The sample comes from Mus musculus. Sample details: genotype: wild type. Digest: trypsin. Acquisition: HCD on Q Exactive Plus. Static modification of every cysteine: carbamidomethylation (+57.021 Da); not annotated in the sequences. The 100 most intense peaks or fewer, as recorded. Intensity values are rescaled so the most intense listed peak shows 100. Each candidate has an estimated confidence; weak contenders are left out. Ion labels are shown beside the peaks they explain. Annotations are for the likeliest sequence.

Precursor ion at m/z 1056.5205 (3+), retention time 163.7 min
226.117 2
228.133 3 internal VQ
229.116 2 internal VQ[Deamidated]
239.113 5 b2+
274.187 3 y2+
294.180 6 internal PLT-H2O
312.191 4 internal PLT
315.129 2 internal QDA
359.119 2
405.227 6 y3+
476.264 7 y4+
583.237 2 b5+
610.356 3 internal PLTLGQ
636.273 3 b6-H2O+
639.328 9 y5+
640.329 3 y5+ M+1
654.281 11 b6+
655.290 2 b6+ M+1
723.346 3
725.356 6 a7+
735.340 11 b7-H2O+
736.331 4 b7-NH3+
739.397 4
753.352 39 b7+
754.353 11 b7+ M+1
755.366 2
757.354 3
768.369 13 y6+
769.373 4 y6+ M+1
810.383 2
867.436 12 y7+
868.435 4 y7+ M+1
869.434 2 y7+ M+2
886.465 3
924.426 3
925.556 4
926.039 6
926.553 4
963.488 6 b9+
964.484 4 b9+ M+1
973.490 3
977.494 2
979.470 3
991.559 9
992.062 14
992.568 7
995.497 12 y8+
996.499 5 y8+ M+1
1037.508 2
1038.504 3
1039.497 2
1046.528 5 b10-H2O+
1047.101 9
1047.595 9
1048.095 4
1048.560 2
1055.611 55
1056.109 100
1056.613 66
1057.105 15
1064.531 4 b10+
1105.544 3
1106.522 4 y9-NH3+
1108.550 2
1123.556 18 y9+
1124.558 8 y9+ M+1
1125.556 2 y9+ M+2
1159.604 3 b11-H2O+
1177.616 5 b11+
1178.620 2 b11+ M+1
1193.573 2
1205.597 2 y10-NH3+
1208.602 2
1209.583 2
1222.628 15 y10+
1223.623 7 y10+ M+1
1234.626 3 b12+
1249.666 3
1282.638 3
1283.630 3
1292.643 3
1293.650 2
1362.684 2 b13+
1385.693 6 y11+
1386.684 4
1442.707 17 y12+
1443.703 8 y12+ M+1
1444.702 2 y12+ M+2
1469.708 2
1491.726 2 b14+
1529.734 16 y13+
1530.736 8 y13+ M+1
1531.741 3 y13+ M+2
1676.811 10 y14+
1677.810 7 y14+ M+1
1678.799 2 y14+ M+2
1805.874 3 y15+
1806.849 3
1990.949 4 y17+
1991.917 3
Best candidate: THTQDAVPLTLGQEFSGYVQQVQ[Deamidated]YAMVR
Probability correct: 0.99
Mods: deamidation on Q23
Chemical formula: C140H215N37O45S
Calculated monoisotopic mass: 3166.5393 Da
Explained intensity: 50%
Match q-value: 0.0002
From protein: Fumarate hydratase, mitochondrial (Fh, P97807)
Protein positions: 231-258
Order not shown by the fragments: T1-H2, T3-D5, P8-L9, V27-R28